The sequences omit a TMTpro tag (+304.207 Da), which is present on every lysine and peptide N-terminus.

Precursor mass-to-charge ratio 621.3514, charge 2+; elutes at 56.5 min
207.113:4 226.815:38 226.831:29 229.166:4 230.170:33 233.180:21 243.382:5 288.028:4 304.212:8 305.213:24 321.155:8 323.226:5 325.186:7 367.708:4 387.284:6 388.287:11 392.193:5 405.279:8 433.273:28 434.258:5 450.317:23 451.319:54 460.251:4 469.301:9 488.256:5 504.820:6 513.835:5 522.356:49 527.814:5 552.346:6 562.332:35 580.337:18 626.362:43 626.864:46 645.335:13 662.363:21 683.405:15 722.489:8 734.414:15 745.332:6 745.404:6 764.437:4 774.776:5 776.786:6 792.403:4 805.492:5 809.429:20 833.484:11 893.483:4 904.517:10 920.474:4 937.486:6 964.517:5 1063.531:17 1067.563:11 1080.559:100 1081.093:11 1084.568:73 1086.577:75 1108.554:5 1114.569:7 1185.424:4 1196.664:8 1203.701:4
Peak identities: 662.363 (y(6)), 809.429 (y(7) +F), 433.273 (b(1) +Q), 580.337 (b(2) +F), 734.414 (b(4) +PG), 833.484 (b(5) +V), 904.517 (b(6) +A), 321.155 (y(2)-NH3), 392.193 (y(3)-NH3), 645.335 (y(6)-NH3), 792.403 (y(7)-NH3), 562.332 (b(2)-H2O), 405.279 (a(1)), 552.346 (a(2)), 805.492 (a(5)), 305.213 (tag ion)
Proposed peptide: QFPGVAYR
Reliability: confident
Elemental formula: C52[13C]7H89N13[15N]2O14 | Precursor mass error: -0.5 ppm | Bond coverage: 5 of 7 | Protein match: Helicase (hrpB, Q6MIP3) | Location: 331-338 | Order not shown by the fragments: P3-G4, Y7-R8

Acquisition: Source species: Bdellovibrio bacteriovorus HD100. The protease here was trypsin. For these measurements the instrument was Orbitrap Fusion Lumos.